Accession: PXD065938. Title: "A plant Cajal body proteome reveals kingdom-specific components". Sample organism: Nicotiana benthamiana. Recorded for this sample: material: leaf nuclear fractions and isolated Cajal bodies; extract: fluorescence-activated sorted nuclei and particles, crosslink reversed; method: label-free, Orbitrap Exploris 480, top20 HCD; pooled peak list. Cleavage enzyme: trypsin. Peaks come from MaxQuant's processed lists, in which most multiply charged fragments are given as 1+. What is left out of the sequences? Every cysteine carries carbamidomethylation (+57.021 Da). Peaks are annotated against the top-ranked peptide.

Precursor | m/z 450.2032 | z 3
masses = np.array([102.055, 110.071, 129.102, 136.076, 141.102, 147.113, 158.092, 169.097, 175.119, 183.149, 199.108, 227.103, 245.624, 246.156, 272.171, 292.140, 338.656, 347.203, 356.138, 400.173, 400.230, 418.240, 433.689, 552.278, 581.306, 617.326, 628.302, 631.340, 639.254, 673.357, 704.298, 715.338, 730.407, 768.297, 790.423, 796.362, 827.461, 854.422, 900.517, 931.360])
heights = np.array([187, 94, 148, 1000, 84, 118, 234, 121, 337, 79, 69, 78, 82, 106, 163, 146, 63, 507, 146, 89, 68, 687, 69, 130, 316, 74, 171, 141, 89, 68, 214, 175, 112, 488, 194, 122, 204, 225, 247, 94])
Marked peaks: 175.119 -> y1 | 246.156 -> y2 | 347.203 -> y3 | 418.240 -> y4 | 581.306 -> y5 | 356.138 -> b3 | 639.254 -> b6 | 768.297 -> b7 | 931.360 -> b8 | 158.092 -> y1-NH3 | 400.230 -> y4-H2O | 292.140 -> b3-CH4SO | 704.298 -> b7-CH4SO | 199.108 -> internal PE-CO | 227.103 -> internal PE | 102.055 -> immonium E | 110.071 -> immonium H | 136.076 -> immonium Y
Match: M[+15.9949]AHPEGEYATAR [secure, 99%]
Theoretical neutral mass: 1347.5877 Da | Share of listed intensity explained: 63% | Observed mass: 1347.588 Da | Order not fixed by the main ion series: M1-H3, P4-G6